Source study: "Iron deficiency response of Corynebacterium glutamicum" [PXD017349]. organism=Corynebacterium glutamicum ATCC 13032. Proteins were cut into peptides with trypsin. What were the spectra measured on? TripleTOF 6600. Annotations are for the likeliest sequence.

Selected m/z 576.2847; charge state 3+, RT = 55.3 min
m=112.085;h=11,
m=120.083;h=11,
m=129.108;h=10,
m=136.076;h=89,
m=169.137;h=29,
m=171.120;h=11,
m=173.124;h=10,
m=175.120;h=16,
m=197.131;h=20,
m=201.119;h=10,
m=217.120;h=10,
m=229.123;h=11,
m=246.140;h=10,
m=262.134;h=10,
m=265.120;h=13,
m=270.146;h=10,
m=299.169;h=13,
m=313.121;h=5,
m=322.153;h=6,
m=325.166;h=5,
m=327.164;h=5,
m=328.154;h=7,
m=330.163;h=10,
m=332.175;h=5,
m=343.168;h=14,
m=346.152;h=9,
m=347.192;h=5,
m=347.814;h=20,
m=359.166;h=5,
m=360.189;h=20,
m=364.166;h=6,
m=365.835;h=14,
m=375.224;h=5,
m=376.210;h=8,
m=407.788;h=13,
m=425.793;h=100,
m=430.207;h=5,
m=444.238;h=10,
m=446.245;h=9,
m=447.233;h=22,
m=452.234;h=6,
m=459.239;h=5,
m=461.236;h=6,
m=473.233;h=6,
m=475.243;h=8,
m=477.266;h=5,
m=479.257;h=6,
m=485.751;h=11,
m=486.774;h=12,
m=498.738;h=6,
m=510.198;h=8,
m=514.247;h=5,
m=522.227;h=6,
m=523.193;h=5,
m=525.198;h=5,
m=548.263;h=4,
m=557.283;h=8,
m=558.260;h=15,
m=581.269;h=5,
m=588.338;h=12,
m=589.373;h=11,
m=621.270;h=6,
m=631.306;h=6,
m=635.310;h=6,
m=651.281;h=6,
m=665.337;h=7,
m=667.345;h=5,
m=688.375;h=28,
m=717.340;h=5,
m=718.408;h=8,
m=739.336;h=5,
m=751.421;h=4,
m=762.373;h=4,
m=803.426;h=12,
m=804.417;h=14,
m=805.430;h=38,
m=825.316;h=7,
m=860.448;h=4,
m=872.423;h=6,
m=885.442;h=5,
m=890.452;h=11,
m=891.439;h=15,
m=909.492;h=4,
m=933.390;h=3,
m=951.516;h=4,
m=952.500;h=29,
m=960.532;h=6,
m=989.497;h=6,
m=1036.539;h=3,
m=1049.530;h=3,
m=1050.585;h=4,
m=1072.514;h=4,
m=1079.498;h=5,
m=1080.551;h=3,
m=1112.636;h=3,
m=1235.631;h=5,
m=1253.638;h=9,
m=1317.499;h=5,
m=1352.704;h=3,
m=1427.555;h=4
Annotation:
y(1) +R: 175.120
y(4) +SNA: 447.233
y(6) +LQ: 688.375
y(8) +SD: 890.452
y(9) +V: 989.497
y(11) +YT: 1253.638
y(12) +V: 1352.704
y(3)-NH3: 343.168
y(4)-NH3: 430.207
y(5)-H2O: 557.283
y(5)-NH3: 558.260
y(8)-H2O: 872.423
y(11)-H2O: 1235.631
Imm-Y: 136.076
Top hit: GGYPVYTVSDLQSNAR
Estimated confidence: 90%
PTMs: none
Error: +0.0 ppm
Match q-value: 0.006
Protein: UPF0182 protein Cgl0786/cg0896 (Cgl0786, Q8NS93)
Species: Corynebacterium glutamicum
Neutral mass: 1725.832 Da